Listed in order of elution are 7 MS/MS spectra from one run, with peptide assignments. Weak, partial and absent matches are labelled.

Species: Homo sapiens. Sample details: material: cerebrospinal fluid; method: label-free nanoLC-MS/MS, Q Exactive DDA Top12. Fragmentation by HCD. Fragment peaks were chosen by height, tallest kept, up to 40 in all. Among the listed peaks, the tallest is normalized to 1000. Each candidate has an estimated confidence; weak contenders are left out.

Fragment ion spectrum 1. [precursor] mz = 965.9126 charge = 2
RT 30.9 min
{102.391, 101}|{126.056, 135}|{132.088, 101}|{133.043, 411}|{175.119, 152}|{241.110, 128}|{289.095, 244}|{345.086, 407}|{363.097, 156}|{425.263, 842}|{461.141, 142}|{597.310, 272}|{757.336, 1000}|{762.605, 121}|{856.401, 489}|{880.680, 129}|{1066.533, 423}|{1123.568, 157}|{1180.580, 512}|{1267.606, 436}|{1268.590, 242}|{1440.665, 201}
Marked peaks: 175.119 [y1], 425.263 [y3], 597.310 [y5], 757.336 [y6], 856.401 [y7], 1066.533 [y9], 1123.568 [y10], 1180.580 [y11], 1267.606 [y12], 363.097 [b3], 345.086 [b3-H2O], 289.095 [int(C[+57.0215]Q)], 461.141 [int(C[+57.0215]QGD)], 133.043 [immonium C(cam)]
Likeliest peptide: DSC[+57.0215]QGDSGGPLVC[+57.0215]GDHLR at M+1
Certainty: probable
Elemental formula: C75H120N26O30S2 | Theoretical neutral mass: 1928.8105 Da | From protein: Kallikrein-6 (KLK6, Q92876) | Observed mass: 1929.811 Da (M+1 peak) | Residues the ladder does not order: D1-C3, Q4-D6, P10-L11, G14-D15, H16-L17

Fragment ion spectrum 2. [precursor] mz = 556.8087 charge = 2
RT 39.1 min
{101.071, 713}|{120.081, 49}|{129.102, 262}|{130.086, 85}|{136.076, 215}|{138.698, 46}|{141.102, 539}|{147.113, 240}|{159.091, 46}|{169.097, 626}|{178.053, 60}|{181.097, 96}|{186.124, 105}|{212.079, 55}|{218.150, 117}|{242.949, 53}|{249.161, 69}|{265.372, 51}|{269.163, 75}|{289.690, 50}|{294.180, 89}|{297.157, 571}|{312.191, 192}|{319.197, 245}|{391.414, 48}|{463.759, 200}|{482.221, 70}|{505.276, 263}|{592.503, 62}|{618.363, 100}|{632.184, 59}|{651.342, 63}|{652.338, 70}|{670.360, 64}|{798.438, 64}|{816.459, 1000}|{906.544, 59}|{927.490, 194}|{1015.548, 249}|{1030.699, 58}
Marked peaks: 147.113 [y1], 218.150 [y2], 319.197 [y3], 505.276 [y4], 618.363 [y5], 816.459 [y7], 1015.548 [y9], 169.097 [b2], 297.157 [b3], 129.102 [y1-H2O], 130.086 [y1-NH3], 927.490 [y8-NH3], 463.759 [y8-H2O^2+], 141.102 [a2], 269.163 [a3], 294.180 [int(PTL-H2O)], 312.191 [int(PTL)], 101.071 [immonium Q], 159.091 [immonium W]
Likeliest peptide: PAQPTLWTAK
Certainty: secure
Elemental formula: C52H81N13O14 | Theoretical neutral mass: 1111.6026 Da | From protein: Transmembrane protein 132A (TMEM132A, Q24JP5) | Observed mass: 1111.603 Da | Residues the ladder does not order: P4-T5

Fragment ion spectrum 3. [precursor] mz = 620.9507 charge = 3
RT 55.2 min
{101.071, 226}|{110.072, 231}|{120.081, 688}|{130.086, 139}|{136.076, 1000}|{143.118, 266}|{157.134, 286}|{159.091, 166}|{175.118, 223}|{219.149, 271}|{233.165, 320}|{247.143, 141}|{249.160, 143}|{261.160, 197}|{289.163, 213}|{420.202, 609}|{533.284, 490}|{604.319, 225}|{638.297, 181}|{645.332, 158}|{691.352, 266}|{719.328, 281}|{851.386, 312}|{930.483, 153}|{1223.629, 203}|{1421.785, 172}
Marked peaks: 175.118 [y1], 289.163 [y3], 420.202 [y4], 533.284 [y5], 691.352 [y7], 851.386 [y8], 261.160 [b2], 719.328 [b6], 233.165 [a2], 101.071 [immonium Q], 120.081 [immonium F], 136.076 [immonium Y]
Likeliest peptide: FIQSQDYQC[+57.0215]SALMGGR
Certainty: secure
Elemental formula: C78H121N23O26S2 | Theoretical neutral mass: 1859.8295 Da | From protein: Macrophage colony-stimulating factor 1 receptor (CSF1R, P07333) | Observed mass: 1859.830 Da | Residues the ladder does not order: F1-I2, Q3-D6, Y7-Q8, S10-A11

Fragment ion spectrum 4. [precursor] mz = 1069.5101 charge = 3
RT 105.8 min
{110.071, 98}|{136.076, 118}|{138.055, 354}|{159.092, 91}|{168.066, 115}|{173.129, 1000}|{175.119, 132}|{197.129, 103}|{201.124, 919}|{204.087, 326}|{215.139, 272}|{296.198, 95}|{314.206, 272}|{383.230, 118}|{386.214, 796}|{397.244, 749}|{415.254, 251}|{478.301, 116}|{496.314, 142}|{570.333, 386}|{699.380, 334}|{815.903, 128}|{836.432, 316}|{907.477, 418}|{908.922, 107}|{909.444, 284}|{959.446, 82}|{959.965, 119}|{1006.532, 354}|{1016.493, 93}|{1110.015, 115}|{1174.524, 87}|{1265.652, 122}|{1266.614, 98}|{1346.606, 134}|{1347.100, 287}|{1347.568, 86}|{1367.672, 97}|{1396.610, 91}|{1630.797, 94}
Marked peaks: 175.119 [y1], 386.214 [y3], 570.333 [y5], 699.380 [y6], 836.432 [y7], 907.477 [y8], 1006.532 [y9], 1265.652 [y11], 1630.797 [y14], 815.903 [y14^2+], 908.922 [y16^2+], 959.446 [y17^2+], 1016.493 [y18^2+], 1346.606 [y23^2+], 201.124 [b2], 314.206 [b3], 415.254 [b4], 296.198 [b3-H2O], 397.244 [b4-H2O], 496.314 [b5-H2O], 173.129 [a2], 197.129 [int(LT-H2O)], 215.139 [int(LT)], 110.071 [immonium H], 136.076 [immonium Y], 159.092 [immonium W], 1347.100 [y23^2+ isotope]
Likeliest peptide: SILTVSEEEWNTGETYTC[+57.0215]VVAHEALPNR at M+1
Certainty: probable
Elemental formula: C138H213N37O49S | Theoretical neutral mass: 3204.5034 Da | From protein: Immunoglobulin heavy constant mu (IGHM, P01871) | Observed mass: 3205.508 Da (M+1 peak) | Residues the ladder does not order: S1-I2, S6-W10, G13-E14, T15-T17, C18-V19, A24-L25, P26-N27

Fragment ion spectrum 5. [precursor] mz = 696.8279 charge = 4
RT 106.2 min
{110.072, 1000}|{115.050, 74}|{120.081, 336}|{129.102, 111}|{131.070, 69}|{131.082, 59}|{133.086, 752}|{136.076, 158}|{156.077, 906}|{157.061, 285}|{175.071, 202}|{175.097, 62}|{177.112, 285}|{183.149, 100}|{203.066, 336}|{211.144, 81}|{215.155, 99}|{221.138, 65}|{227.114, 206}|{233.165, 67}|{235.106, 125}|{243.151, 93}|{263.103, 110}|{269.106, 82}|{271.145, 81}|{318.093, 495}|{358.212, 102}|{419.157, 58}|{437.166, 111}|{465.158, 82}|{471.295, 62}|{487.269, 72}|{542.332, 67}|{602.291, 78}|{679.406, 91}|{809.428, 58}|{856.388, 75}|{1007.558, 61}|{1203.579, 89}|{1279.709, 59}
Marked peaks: 156.077 [y1], 227.114 [y2], 487.269 [y4], 203.066 [b2], 318.093 [b3], 465.158 [b4], 175.071 [a2], 437.166 [a4], 183.149 [int(PI-CO)], 211.144 [int(PI)], 235.106 [int(DF-CO)], 263.103 [int(DF)], 269.106 [int(MH)], 358.212 [int(PIF)], 471.295 [int(PIFL)], 542.332 [int(PIFLA)], 110.072 [immonium H], 120.081 [immonium F], 136.076 [immonium Y]
Likeliest peptide: SDDFLLGNHGYDNALADMHPIFLAH at M+1
Certainty: probable
Elemental formula: C125H179N33O38S | Theoretical neutral mass: 2782.2809 Da | From protein: Ectonucleotide pyrophosphatase/phosphodiesterase family member 5 (ENPP5, Q9UJA9) | Observed mass: 2783.282 Da (M+1 peak) | Residues the ladder does not order: S1-D2, L5-I21, F22-L23

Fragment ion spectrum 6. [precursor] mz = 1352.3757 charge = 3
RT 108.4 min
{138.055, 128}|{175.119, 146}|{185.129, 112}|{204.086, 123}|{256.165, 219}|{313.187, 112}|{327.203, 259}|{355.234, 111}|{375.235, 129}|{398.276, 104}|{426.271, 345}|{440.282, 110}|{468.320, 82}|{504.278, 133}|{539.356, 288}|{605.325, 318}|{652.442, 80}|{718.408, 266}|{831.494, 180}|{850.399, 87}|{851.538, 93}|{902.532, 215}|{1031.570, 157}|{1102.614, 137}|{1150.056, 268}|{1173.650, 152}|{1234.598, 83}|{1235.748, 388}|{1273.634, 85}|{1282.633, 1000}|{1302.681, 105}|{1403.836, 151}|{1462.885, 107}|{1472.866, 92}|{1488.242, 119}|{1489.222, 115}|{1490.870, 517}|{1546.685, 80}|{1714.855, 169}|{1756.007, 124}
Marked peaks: 175.119 [y1], 375.235 [y3], 504.278 [y4], 605.325 [y5], 718.408 [y6], 831.494 [y7], 902.532 [y8], 1031.570 [y9], 1102.614 [y10], 1173.650 [y11], 1302.681 [y12], 1714.855 [y16], 1150.056 [y22^2+], 1282.633 [y25^2+], 1488.242 [y29^2+], 185.129 [b2], 256.165 [b3], 327.203 [b4], 426.271 [b5], 539.356 [b6], 652.442 [b7], 851.538 [b9], 1235.748 [b12], 1403.836 [b14], 1490.870 [b15], 1756.007 [b18], 1472.866 [b15-H2O], 398.276 [a5], 313.187 [int(LQA)], 355.234 [int(LLQ)]
Likeliest peptide: ALAAVLLQALDRPASPPAPSGSQQGPEEEAAEALLTETVR at M+1
Certainty: probable
Elemental formula: C175H289N49O61 | Theoretical neutral mass: 4053.1019 Da | From protein: Neurosecretory protein VGF (VGF, O15240) | Observed mass: 4054.105 Da (M+1 peak) | Residues the ladder does not order: A1-L2, Q8-A9, L10-D11, P13-A14, P16-A18, P19-Q24, G25-E28, T38-V39

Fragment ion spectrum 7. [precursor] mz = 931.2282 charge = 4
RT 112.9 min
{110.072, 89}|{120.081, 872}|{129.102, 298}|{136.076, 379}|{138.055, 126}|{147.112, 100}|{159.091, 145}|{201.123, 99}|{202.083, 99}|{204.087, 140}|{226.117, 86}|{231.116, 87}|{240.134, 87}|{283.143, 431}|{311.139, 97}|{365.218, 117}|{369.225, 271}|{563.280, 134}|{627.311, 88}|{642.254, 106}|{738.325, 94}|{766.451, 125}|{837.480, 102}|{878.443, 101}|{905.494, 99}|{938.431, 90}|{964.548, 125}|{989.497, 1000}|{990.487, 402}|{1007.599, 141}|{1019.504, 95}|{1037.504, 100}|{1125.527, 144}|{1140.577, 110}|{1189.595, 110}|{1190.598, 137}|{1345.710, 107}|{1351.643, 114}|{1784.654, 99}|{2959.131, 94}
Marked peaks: 147.112 [y1], 563.280 [y4], 989.497 [y8], 1189.595 [y10], 1345.710 [y12], 311.139 [b2], 1351.643 [b10], 129.102 [y1-H2O], 283.143 [a2], 201.123 [int(VT)], 202.083 [int(NS)], 627.311 [int(PETWI)], 120.081 [immonium F], 136.076 [immonium Y], 159.091 [immonium W], 1190.598 [y10 isotope]
Likeliest peptide: YFPETWIWDLVVVNSAGVAEVGVTVPDTITEWK at M+1
Certainty: uncertain
Observed mass: 3720.884 Da (M+1 peak)